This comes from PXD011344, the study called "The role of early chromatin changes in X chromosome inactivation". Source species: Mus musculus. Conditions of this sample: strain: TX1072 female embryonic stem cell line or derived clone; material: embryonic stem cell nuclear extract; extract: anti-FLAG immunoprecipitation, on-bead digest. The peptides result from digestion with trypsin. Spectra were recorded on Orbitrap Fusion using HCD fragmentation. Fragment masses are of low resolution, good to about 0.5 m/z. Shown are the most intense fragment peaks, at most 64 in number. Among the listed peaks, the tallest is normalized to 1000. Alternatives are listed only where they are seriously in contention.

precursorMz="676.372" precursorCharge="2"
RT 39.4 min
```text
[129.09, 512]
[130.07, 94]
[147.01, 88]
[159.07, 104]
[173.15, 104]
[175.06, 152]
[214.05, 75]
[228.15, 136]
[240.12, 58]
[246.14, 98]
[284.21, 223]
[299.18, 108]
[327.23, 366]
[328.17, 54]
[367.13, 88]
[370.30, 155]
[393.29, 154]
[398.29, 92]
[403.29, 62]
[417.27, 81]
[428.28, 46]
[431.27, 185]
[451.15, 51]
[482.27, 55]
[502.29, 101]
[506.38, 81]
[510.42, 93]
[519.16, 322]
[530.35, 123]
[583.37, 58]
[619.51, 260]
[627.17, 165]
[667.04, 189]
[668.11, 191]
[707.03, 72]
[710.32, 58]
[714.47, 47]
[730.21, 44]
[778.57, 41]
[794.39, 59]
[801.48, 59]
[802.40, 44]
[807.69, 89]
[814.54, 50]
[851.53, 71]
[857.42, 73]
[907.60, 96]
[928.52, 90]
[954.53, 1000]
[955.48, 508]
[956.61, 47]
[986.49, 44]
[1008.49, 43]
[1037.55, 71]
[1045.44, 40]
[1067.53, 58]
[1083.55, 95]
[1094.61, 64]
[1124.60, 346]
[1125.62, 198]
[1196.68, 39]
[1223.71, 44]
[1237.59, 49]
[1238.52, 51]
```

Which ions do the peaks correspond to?
175.06 -> y1 +R | 451.15 -> y3 +YI | 857.42 -> y7 | 954.53 -> y8 +P | 1067.53 -> y9 +L | 1124.60 -> y10 +G | 627.17 -> y11²⁺ +K | 228.15 -> b2 +VK | 398.29 -> b4 +GL | 370.30 -> a4 | 955.48 -> y8 isotope | 1125.62 -> y10 isotope

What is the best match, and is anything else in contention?
VKGLPGDSFYIR (prob. 0.99)

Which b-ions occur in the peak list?
b2 and b4.